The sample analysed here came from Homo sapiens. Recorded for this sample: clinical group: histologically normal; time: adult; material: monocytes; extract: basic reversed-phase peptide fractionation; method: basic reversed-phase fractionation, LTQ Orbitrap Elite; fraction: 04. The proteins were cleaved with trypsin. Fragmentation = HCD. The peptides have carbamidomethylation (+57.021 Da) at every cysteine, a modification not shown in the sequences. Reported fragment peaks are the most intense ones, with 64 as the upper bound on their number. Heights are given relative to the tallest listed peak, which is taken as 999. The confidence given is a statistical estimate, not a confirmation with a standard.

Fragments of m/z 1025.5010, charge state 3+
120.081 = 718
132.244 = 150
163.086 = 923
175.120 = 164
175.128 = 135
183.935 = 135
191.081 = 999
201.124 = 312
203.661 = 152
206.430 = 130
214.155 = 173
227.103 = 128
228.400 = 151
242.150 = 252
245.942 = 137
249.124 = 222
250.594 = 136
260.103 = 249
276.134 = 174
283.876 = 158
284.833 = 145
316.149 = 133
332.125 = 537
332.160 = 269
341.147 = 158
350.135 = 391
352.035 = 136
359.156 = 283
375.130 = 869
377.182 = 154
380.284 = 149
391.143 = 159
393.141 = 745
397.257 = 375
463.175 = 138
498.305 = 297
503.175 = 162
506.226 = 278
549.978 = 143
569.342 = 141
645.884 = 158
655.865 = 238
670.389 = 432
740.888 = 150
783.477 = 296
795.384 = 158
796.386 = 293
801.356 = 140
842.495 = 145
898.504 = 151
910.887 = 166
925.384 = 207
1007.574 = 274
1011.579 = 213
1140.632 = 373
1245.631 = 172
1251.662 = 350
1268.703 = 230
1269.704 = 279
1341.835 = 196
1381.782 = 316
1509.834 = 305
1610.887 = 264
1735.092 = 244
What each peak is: y3 +HLK 397.257; y4 +T 498.305; y5 +A 569.342; y6 +T 670.389; y7 +L 783.477; y8 +D 898.504; y9 +L 1011.579; y10 +E 1140.632; y11 +Q 1268.703; y12 +L 1381.782; y13 +Q 1509.834; y14 +T 1610.887; b1 +[+43.0058]-F 191.081; b3 +SD 393.141; b4 +I 506.226; y11-17 1251.662; b2-18 260.103; b3-18 375.130; a1 163.086; IS internal 201.124; QL-28 internal 214.155; QL internal 242.150; TF internal 249.124; FQ internal 276.134; SDI internal 316.149; TFQ internal 377.182; imm(F) 120.081; y11 isotope 1269.704
Assignment: [+43.0058]-FSDISSTTFQCFTQLQELDLTATHLK
Probability: 0.99
PTMs: carbamylation on the N-terminus | Theoretical neutral mass: 3073.4703 Da | Bond coverage: 15 of 25